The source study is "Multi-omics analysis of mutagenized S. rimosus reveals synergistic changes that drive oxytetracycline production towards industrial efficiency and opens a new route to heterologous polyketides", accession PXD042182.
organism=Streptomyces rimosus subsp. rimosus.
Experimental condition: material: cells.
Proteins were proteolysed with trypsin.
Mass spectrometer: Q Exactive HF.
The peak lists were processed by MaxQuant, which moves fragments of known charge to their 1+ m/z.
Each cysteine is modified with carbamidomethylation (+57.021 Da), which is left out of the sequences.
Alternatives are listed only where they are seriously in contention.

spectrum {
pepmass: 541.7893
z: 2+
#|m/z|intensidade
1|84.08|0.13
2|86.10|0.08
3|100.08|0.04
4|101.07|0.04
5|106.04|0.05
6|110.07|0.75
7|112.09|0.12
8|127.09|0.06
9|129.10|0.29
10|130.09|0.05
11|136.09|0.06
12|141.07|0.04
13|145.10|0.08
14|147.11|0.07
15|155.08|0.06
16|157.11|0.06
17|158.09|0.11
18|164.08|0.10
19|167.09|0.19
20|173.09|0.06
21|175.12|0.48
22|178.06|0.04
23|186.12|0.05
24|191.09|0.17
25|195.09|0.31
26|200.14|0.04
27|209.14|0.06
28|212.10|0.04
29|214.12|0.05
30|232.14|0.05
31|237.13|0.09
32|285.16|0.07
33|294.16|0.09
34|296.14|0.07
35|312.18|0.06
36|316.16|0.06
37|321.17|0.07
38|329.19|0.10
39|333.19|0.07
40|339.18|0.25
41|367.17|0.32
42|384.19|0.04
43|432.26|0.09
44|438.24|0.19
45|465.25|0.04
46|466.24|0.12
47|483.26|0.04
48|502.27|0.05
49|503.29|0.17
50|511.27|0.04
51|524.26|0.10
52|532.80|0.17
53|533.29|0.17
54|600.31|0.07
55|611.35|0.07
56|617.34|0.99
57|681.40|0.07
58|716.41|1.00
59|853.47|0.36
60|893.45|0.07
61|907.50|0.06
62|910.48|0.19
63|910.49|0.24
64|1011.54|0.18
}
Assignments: 175.12 y1, 232.14 y2, 333.19 y3, 432.26 y4, 503.29 y5, 617.34 y6, 716.41 y7, 853.47 y8, 910.49 y9, 1011.54 y10, 173.09 b2, 367.17 b4, 466.24 b5, 157.11 y1-18, 158.09 y1-17, 316.16 y3-17, 600.31 y6-17, 155.08 b2-18, 212.10 b3-18, 145.10 a2, 339.18 a4, 167.09 int(GH-28), 186.12 int(VN-28), 195.09 int(GH), 209.14 int(HV-28), 214.12 int(VN), 237.13 int(HV), 285.16 int(VNA), 294.16 int(GHV), 296.14 int(TGH), 110.07 Imm-H, 112.09 Imm-R-17
Best hit: ATGHVNAVTGR
Posterior probability: 99%
Modified residues: none
Monoisotopic mass: 1081.5629 Da
Error: +1.1 ppm
Explained intensity: 71%
Backbone bonds with an ion: 10 of 10
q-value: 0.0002
Taxon: Streptomyces rimosus